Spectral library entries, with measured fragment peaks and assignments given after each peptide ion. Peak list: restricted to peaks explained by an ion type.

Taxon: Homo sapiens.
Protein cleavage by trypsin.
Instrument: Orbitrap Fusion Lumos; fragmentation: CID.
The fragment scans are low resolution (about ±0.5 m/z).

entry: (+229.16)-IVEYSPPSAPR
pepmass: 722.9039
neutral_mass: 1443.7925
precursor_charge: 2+
MZ: [272.14,315.30,343.26,414.35,442.35,527.32,571.40,607.40,624.30,625.15,706.33,711.32,713.90,734.41,793.52,803.55,821.56,874.50,875.37,985.56,1003.53,1004.44,1102.63,1103.65,1145.69,1155.66,1173.69]
I: [3,16,43,4,21,6,56,7,47,4,12,33,26,16,4,10,62,55,4,4,45,7,100,5,3,9,18]
ann: ["y2","a1","y3 or b1","a2","b2","y5","b3","y6-NH3","y6","y6 isotope","a4","y7","parent-H2O^2","b4","a5","b5-H2O","b5","y8","y8 isotope","y9-H2O","y9","y9 isotope","y10","y10 isotope","a9","b9-H2O","b9"]
Conf.: firm

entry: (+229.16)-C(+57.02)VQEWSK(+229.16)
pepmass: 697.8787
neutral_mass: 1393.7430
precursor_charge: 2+
MZ: [362.25,376.29,390.24,461.29,463.38,489.34,589.38,617.43,631.43,649.45,688.76,718.36,746.47,760.44,778.50,888.50,889.53,904.50,906.56,907.67,932.46,1005.65,1006.54,1019.55]
I: [22,36,58,18,51,42,8,49,5,100,37,17,94,7,49,12,15,10,65,5,38,61,5,29]
ann: ["a1","y1","b1","a2","y2","b2","a3","b3","y3-H2O","y3","parent-H2O^2","a4","b4","y4-H2O","y4","y5-H2O","y5-NH3","a5","y5","y5 isotope","b5","y6","y6 isotope","b6"]
Conf.: firm

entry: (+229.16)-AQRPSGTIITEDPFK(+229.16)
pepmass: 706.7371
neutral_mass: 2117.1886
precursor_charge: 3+
MZ: [376.24,464.35,521.13,523.35,577.76,620.45,621.43,692.14,735.45,749.87,864.67,965.55]
I: [15,5,14,9,17,100,48,25,11,57,8,6]
ann: ["y1","b7^2","b8^2","y2","b9^2","y3","y3 isotope","b11^2","y4","b12^2","y5","y6"]
Conf.: firm